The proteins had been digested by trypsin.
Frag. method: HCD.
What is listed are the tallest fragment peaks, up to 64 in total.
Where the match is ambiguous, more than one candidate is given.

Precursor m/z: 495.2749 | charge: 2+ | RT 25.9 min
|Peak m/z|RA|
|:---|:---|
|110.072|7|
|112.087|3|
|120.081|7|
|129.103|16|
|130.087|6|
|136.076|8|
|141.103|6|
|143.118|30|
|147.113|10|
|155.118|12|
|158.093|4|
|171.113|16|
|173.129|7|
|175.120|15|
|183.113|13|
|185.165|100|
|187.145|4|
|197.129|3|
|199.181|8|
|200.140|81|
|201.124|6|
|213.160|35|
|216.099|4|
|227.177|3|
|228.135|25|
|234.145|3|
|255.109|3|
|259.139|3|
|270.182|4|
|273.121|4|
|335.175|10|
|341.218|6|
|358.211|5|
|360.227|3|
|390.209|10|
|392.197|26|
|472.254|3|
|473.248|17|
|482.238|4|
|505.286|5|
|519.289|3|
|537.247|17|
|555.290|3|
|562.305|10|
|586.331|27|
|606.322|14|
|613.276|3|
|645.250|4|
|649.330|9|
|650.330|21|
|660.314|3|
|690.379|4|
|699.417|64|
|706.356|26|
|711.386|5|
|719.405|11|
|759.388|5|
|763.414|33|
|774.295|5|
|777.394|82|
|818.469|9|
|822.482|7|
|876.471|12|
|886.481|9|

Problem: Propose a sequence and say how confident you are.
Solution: LVAGSGIGGMK
Assignment confidence: 99%
Competing matches: none

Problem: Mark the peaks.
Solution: y1-H2O 129.103, y1-NH3 130.087, y1 147.113, a2 185.165, b2 213.160, int(AGS) 216.099, int(VAG) 228.135, int(AGSG) 273.121, y3 335.175, b4 341.218, y4 392.197, y5 505.286, y6 562.305, y7 649.330, y8 706.356, y9-H2O 759.388, y9 777.394, y10 876.471

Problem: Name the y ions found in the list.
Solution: y1, y3, y4, y5, y6, y7, y8, y9 and y10.

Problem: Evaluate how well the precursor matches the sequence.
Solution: Taking 495.2761 as the calculated m/z, the error equals -2.3 ppm.